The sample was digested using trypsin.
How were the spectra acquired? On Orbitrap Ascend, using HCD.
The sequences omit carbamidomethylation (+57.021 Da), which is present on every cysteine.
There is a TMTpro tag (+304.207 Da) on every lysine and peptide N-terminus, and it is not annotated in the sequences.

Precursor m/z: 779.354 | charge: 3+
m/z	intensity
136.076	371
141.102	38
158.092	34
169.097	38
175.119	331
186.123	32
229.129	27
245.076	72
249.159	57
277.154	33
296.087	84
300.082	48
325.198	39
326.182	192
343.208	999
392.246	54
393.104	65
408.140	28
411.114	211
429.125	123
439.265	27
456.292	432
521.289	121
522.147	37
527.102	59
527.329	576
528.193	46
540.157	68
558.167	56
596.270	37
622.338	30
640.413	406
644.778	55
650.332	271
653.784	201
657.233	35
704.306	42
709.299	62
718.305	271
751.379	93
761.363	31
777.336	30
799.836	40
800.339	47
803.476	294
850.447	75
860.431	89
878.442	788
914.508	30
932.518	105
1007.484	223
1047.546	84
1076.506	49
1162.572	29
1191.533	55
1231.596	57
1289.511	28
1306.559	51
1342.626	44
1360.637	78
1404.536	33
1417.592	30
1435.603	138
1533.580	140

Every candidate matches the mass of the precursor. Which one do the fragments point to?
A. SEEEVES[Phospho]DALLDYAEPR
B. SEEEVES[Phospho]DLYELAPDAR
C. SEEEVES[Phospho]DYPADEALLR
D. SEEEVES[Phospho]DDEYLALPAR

The answer is D.

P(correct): 0.99
Labelled peaks: 136.08: imm. Y, 141.10: int(PA-CO), 158.09: y1-NH3, 169.10: int(PA), 175.12: y1, 229.13: y2-NH3, 245.08: int(DE), 249.16: int(YL-CO), 277.15: int(YL), 325.20: y3-H2O, 326.18: y3-NH3, 343.21: y3, 392.25: b1, 408.14: int(DEY), 439.27: y4-NH3, 456.29: y4, 521.29: b2, 527.10: int(ES[Phospho]DD), 527.33: y5, 622.34: a3, 640.41: y6, 650.33: b3, 761.36: b4-H2O, 803.48: y7, 850.45: a5, 860.43: b5-H2O, 878.44: b5, 914.51: y8-H2O, 932.52: y8, 1007.48: b6, 1047.55: y9, 1076.51: b7-H3PO4, 1162.57: y10, 1191.53: b8-H3PO4, 1231.60: y11-H3PO4, 1289.51: b8, 1306.56: b9-H3PO4, 1360.64: y12-H3PO4, 1404.54: b9, 1435.60: b10-H3PO4, 1533.58: b10